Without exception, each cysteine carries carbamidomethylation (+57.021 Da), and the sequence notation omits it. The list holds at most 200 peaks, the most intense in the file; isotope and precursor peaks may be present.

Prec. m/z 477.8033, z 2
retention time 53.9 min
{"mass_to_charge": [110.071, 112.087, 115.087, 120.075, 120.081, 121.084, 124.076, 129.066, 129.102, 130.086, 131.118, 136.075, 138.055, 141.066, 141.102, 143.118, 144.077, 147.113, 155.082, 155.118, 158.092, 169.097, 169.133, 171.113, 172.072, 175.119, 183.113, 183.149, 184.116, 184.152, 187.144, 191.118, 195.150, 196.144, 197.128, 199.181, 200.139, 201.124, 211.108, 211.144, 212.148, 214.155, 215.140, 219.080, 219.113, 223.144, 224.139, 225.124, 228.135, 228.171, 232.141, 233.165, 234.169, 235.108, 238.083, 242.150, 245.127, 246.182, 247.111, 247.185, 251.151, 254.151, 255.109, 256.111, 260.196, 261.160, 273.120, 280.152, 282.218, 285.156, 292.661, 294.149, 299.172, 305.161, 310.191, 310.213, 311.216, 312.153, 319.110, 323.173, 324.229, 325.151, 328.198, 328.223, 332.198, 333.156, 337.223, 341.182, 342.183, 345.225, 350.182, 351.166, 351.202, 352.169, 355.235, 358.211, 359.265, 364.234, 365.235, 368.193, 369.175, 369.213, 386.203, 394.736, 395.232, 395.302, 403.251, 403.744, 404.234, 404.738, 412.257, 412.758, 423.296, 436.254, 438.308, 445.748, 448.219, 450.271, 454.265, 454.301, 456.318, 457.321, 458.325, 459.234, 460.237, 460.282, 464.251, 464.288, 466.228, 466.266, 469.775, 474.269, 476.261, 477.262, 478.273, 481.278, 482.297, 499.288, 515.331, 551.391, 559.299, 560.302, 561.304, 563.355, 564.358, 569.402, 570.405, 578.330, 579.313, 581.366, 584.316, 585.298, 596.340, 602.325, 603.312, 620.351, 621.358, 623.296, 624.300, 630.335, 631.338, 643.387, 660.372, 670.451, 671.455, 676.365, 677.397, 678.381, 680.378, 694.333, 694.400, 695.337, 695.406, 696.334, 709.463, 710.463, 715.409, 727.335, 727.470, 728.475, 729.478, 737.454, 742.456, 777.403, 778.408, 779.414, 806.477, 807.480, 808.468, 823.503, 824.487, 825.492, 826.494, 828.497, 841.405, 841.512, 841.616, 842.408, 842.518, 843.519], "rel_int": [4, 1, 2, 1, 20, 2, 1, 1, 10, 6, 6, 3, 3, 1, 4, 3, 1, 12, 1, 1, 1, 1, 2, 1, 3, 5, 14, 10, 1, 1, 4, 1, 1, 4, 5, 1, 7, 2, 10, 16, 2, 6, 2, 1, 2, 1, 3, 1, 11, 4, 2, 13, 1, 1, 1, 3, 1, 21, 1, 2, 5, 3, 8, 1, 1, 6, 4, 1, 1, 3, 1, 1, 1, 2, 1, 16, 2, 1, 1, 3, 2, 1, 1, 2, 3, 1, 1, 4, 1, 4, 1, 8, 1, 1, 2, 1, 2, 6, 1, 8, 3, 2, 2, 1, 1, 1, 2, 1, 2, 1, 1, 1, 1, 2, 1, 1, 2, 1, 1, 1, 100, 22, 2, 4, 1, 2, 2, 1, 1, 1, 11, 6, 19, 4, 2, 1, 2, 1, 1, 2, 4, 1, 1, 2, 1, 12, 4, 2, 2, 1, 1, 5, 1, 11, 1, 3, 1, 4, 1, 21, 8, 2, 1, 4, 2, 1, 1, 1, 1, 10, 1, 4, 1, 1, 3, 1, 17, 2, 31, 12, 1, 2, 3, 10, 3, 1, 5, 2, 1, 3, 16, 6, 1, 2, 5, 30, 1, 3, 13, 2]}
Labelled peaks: 147.113 [y1], 246.182 [y2], 359.265 [y3], 456.318 [y4], 569.402 [y5], 670.451 [y6], 727.470 [y7], 841.512 [y8], 228.135 [b2], 285.156 [b3], 386.203 [b4], 499.288 [b5], 596.340 [b6], 129.102 [y1-H2O], 130.086 [y1-NH3], 228.171 [y2-H2O], 438.308 [y4-H2O], 709.463 [y7-H2O], 355.235 [y7-H2O++], 823.503 [y8-H2O], 824.487 [y8-NH3], 412.257 [y8-H2O++], 211.108 [b2-NH3], 368.193 [b4-H2O], 369.175 [b4-NH3], 481.278 [b5-H2O], 578.330 [b6-H2O], 579.313 [b6-NH3], 200.139 [a2], 358.211 [a4], 144.077 [internal NG-CO], 172.072 [internal NG], 183.149 [internal IP-CO], 187.144 [internal TI-CO], 197.128 [internal TI-H2O], 211.144 [internal IP], 215.140 [internal TI], 255.109 [internal NGT-H2O], 273.120 [internal NGT], 310.213 [internal PIV], 324.229 [internal IPI], 369.213 [internal GTIP], 423.296 [internal IPIV], 184.152 [internal IP-CO iso1], 212.148 [internal IP iso1], 247.185 [y2 iso1], 256.111 [internal NGT-H2O iso1], 311.216 [internal PIV iso1], 412.758 [y8-H2O++ iso1], 457.321 [y4 iso1], 458.325 [y4 iso2], 570.405 [y5 iso1], 671.455 [y6 iso1], 710.463 [y7-H2O iso1], 728.475 [y7 iso1], 729.478 [y7 iso2], 825.492 [y8-NH3 iso1], 826.494 [y8-NH3 iso2], 842.518 [y8 iso1], 843.519 [y8 iso2]
Candidates, best first:
* INGTIPIVK (0.99)
Calculated monoisotopic mass: 953.5910 Da
Precursor error: +1.1 ppm
Bonds covered: 8 of 8
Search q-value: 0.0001
Protein: Methyltetrahydrofolate cobalamin methyltransferase (GQ588_00950, A0A857DDM9)
Position in protein: 8-16
Organism: Dehalobacter restrictus
Stretches of unproven order: none
Probably co-isolated: QLLQELGR [z=2] - 175.119 [y1], 232.141 [y2], 242.150 [b2], 345.225 [y3], 474.269 [y4], 602.325 [y5], 715.409 [y6], 828.497 [y7]

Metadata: The specimen is from Dehalobacter restrictus. Peptides were generated by digestion with trypsin. Tandem mass spectra were obtained on Orbitrap Exploris 480 by means of HCD fragmentation.